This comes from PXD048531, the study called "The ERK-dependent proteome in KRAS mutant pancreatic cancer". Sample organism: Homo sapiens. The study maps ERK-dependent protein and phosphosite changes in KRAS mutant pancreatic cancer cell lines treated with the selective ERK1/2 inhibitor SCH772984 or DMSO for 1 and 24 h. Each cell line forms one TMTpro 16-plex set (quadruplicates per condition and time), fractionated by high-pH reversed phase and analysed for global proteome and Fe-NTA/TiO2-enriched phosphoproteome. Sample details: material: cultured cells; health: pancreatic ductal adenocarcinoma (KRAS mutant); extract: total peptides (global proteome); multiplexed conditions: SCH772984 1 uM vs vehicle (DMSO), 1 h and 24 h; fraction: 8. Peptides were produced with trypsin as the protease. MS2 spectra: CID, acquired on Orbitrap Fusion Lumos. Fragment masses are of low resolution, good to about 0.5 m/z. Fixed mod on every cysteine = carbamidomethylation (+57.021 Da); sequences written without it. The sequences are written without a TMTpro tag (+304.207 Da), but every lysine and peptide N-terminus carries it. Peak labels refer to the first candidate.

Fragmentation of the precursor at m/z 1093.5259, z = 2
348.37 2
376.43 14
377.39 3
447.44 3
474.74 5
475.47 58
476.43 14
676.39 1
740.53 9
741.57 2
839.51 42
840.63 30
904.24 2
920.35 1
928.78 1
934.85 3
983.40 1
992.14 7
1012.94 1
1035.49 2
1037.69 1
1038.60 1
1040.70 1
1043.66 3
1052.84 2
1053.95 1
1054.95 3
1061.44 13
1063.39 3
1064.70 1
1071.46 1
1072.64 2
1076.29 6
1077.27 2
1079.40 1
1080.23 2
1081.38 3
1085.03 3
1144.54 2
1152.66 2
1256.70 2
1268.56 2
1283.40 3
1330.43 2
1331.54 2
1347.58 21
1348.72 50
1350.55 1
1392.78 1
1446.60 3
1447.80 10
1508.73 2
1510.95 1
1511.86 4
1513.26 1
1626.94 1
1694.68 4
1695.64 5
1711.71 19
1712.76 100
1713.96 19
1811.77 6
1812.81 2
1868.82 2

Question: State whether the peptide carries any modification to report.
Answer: Nope.

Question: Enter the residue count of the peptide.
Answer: 17 residues long.

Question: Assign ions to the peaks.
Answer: 348.37 = a1, 376.43 = b1, 377.39 = b1 M+1, 475.47 = b2, 476.43 = b2 M+1, 740.53 = b5, 741.57 = b5 M+1, 839.51 = b6, 1037.69 = b8, 1330.43 = y11-NH3, 1331.54 = y11-NH3 M+1, 1347.58 = y11, 1446.60 = y12, 1694.68 = y15-NH3, 1695.64 = y15-NH3 M+1, 1711.71 = y15

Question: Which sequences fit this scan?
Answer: AVPPAVPTDDGWDNQNW [99%]

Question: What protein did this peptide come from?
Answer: ADP-ribosylation factor GTPase-activating protein 1 (ARFGAP1, Q8N6T3), residues 390 to 406.

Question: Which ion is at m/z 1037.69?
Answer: The peak at m/z 1037.69 comes from b8, that is, the first 8 residues (AVPPAVPT), charge 1+.

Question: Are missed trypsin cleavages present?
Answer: None were missed.